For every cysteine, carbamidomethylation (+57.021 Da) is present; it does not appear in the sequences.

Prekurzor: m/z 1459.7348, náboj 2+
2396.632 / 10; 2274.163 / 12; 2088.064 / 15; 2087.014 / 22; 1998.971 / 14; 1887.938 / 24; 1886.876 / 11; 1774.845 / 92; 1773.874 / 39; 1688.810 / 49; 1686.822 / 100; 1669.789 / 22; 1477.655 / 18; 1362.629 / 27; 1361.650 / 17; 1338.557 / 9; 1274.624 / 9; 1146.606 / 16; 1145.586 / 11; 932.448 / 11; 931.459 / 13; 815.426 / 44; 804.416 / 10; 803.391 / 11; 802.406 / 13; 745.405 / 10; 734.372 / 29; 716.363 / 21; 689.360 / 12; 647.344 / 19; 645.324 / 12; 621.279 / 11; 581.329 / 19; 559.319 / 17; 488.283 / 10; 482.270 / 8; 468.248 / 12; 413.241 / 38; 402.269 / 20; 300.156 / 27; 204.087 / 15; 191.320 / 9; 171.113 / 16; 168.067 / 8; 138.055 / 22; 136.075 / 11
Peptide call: AVEIYASVAQLSPLDSETLENEANNIK
Confidence: 0.99
Mods: none | Precursor mass error: -0.2 ppm | Explained intensity: 47% | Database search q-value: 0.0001 | Source protein: Laminin subunit gamma-1 (LAMC1, P11047) | Protein positions: 1264-1290 | Observed mass: 2917.455 Da
Peak annotations: imm. Y 136.08 | b2 171.11 | b3 300.16 | b4 413.24 | y4 488.28 | y5 559.32 | b6 647.34 | b7-H2O 716.36 | b7 734.37 | y7 802.41 | b8-H2O 815.43 | y8 931.46 | y10 1145.59 | y11 1274.62 | y12 1361.65 | y15-NH3 1669.79 | y15 1686.82 | b17 1773.87

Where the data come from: Species of origin: Homo sapiens. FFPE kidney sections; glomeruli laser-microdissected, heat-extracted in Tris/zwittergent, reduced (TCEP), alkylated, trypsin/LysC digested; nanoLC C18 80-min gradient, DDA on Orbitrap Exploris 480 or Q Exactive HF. Recorded for this sample: material: laser-microdissected glomeruli (FFPE kidney biopsy). The peptides result from digestion with trypsin.